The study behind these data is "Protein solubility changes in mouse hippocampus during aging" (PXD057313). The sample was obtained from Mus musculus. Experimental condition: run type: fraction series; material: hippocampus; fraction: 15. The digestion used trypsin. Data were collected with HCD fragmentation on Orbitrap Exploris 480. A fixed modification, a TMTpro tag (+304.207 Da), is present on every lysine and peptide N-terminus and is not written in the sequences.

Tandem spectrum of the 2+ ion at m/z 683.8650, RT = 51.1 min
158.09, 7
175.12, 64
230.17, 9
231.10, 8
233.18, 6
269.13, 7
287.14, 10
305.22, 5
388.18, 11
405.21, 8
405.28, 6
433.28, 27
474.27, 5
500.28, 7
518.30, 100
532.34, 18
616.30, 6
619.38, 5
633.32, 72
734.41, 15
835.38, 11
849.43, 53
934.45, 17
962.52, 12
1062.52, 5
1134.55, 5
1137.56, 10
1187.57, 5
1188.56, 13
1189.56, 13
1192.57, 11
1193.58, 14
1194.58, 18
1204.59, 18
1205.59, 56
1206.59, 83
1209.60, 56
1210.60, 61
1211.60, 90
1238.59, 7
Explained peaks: [(175.12, "y1 +R"), (405.21, "y3 +TE"), (518.30, "y4 +L"), (633.32, "y5 +D"), (835.38, "y7 +SD"), (934.45, "y8 +V"), (433.28, "b1 +Q"), (532.34, "b2 +V"), (619.38, "b3 +S"), (734.41, "b4 +D"), (849.43, "b5 +D"), (962.52, "b6 +L"), (158.09, "y1-NH3"), (287.14, "y2-NH3"), (388.18, "y3-NH3"), (500.28, "y4-H2O"), (616.30, "y5-NH3"), (405.28, "a1"), (231.10, "internal TE"), (305.22, "whole tag")]
Shortlist:
* QVSDDLTER: 0.99
Modifications: only the fixed ones
Molecular formula: C50[13C]7H96N14[15N]2O22
Theoretical neutral mass: 1365.7061 Da
Explained intensity: 49%
Cleavages seen: 7 of 8
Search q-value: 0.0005
Residues the ladder does not order: T7-E8